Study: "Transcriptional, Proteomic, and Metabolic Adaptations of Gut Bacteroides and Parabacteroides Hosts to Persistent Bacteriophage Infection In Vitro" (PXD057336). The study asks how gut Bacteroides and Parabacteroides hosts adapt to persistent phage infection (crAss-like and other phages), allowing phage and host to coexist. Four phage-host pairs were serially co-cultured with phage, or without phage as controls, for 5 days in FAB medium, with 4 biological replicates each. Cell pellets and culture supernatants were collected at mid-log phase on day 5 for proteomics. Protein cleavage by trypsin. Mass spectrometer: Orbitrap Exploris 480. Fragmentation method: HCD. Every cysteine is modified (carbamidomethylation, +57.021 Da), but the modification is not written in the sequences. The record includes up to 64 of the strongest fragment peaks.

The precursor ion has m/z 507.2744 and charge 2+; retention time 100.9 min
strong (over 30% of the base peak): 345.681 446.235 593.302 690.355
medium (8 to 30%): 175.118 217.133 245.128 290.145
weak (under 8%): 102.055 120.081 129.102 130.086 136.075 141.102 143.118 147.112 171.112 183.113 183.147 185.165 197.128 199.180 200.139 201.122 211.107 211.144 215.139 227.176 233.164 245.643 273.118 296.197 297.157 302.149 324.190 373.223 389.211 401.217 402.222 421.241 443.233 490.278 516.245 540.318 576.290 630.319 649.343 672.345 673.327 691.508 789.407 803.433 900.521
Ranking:
- [Gln->pyro-Glu]-QVLPFGVDR, 0.99
Mods: cyclisation to pyroglutamate on the N-terminus
Elemental formula: C47H72N12O13
Theoretical neutral mass: 1012.5342 Da
Explained intensity: 89%
Neutral mass: 1012.534 Da
Residues the ladder does not order: Q1-V2
Assigned peaks: 175.118 y1, 290.145 y2, 389.211 y3, 446.235 y4, 593.302 y5, 297.157 y5++, 690.355 y6, 345.681 y6++, 803.433 y7, 402.222 y7++, 211.107 b2, 324.190 b3, 421.241 b4, 273.118 y2-NH3, 672.345 y6-H2O, 673.327 y6-NH3, 183.113 a2, 296.197 a3, 183.147 internal LP-CO, 211.144 internal LP, 217.133 internal PF-CO, 245.128 internal PF, 302.149 internal PFG, 401.217 internal PFGV, 516.245 internal PFGVD, 120.081 F immonium